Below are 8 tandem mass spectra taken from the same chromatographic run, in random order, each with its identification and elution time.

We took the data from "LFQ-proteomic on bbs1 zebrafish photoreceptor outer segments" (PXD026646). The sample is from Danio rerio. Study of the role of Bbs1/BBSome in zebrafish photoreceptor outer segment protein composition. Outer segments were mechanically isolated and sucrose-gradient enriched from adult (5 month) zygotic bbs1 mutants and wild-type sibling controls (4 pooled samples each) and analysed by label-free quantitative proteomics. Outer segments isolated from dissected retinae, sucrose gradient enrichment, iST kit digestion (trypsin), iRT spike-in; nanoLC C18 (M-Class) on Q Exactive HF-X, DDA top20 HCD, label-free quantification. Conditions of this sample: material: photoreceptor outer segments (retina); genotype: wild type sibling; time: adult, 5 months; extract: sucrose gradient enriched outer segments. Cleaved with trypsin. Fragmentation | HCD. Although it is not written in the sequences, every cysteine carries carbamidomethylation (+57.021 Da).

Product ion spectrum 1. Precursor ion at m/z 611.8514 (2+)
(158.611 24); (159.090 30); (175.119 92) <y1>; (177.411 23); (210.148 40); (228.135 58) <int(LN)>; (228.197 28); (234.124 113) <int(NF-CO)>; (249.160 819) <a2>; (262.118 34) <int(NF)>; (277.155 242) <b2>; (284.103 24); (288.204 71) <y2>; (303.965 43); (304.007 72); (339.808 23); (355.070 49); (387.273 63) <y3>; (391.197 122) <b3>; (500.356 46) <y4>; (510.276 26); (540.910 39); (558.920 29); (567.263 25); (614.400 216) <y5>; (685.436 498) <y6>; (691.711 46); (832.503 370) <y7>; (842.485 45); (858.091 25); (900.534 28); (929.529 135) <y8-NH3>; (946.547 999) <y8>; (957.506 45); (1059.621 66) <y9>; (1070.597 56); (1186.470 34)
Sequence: YLNFANLVLR
Conf.: near certain, 99%
Runners-up: none close
Eluted at 97.9 min

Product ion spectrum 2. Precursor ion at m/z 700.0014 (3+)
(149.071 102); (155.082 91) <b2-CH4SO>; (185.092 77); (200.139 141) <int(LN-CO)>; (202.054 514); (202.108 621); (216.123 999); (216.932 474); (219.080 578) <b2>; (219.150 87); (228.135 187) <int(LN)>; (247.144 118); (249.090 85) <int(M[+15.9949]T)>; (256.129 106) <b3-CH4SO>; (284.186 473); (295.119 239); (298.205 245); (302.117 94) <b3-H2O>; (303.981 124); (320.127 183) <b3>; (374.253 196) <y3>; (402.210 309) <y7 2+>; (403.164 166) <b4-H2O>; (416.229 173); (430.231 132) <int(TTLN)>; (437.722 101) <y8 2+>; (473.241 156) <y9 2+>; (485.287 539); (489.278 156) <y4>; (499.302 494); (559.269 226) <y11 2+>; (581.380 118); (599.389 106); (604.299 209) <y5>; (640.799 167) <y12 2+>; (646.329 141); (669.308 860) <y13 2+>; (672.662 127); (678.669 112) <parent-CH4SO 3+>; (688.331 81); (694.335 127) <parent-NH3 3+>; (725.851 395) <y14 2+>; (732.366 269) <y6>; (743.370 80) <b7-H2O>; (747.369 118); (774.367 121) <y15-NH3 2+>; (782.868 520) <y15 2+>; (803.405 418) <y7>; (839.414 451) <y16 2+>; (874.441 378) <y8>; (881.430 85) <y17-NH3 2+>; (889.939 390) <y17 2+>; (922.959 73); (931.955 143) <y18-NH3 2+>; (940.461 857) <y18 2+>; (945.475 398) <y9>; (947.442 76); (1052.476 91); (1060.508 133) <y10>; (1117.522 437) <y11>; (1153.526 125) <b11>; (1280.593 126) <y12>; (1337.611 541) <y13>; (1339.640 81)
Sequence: AM[+15.9949]TTLNIGYGDAAAQDDARK
Conf.: near certain, 99%
Runners-up: none close
Eluted at 46.9 min

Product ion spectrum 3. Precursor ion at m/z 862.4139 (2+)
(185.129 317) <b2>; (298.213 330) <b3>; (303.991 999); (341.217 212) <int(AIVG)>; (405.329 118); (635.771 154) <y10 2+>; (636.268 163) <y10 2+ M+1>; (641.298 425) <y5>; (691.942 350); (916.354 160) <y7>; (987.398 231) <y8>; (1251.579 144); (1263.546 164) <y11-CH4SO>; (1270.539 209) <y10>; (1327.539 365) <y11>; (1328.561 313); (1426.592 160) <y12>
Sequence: IAIVGPWACDPM[+15.9949]YSK
Conf.: near certain, 99%
Runners-up: none close
Eluted at 80.5 min

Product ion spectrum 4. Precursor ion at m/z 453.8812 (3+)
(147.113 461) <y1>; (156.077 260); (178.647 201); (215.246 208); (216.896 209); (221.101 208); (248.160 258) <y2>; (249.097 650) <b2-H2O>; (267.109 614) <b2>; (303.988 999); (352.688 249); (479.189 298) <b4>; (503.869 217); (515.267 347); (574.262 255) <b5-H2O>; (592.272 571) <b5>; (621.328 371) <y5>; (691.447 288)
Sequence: EHPDIM[+15.9949]EMLTK
Conf.: very likely, 95%
Runners-up: none close
Eluted at 53.5 min

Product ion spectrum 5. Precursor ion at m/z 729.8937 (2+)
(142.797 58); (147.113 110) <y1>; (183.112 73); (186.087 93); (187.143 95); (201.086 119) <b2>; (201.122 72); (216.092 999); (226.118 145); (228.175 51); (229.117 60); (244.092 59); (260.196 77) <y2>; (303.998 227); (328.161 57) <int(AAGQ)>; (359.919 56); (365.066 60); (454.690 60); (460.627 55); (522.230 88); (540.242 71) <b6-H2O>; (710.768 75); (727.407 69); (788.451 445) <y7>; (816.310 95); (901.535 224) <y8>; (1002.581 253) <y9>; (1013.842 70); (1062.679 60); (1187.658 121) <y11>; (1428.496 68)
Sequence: EAAGQTLGQTLEIK
Conf.: near certain, 99%
Runners-up: none close
Eluted at 59.6 min

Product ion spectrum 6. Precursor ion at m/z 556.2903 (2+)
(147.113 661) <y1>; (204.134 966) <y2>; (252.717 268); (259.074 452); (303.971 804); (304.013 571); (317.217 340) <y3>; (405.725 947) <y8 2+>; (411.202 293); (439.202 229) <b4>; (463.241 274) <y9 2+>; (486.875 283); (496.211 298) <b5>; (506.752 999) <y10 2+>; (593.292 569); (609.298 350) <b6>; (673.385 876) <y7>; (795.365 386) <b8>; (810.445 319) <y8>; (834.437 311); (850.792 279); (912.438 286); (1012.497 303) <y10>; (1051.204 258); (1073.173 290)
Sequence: VSDHGIGELGK
Conf.: near certain, 99%
Runners-up: none close
Eluted at 29.6 min

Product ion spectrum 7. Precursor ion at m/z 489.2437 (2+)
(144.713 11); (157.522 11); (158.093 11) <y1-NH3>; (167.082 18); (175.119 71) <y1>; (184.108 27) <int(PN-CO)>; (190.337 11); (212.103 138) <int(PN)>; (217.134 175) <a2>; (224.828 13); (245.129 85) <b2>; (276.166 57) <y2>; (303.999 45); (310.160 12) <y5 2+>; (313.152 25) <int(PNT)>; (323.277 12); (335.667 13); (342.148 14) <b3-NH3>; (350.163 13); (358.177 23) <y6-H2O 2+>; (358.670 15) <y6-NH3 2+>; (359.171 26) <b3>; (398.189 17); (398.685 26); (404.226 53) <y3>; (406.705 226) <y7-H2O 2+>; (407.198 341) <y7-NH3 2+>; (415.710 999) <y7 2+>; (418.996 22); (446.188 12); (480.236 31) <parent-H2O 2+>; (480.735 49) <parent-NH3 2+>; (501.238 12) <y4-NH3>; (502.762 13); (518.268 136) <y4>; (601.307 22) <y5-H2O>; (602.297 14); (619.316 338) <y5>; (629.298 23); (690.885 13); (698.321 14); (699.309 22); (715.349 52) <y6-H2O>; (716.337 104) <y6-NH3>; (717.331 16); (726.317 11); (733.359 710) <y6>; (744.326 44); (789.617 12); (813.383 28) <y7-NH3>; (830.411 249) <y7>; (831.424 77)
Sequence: FPNTNQTR
Conf.: near certain, 99%
Runners-up: none close
Eluted at 21.1 min

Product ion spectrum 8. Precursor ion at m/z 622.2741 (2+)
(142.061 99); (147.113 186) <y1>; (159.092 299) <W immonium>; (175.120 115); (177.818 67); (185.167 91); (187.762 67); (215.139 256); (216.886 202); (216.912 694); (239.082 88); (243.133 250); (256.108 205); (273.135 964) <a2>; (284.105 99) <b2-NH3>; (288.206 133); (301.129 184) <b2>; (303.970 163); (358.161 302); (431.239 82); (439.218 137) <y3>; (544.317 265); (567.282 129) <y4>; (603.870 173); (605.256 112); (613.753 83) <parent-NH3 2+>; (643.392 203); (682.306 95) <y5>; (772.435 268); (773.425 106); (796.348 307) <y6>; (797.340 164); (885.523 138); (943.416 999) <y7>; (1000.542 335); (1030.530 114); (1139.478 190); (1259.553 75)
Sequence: NWFNDQYEK
Conf.: near certain, 99%
Runners-up: none close
Eluted at 56.1 min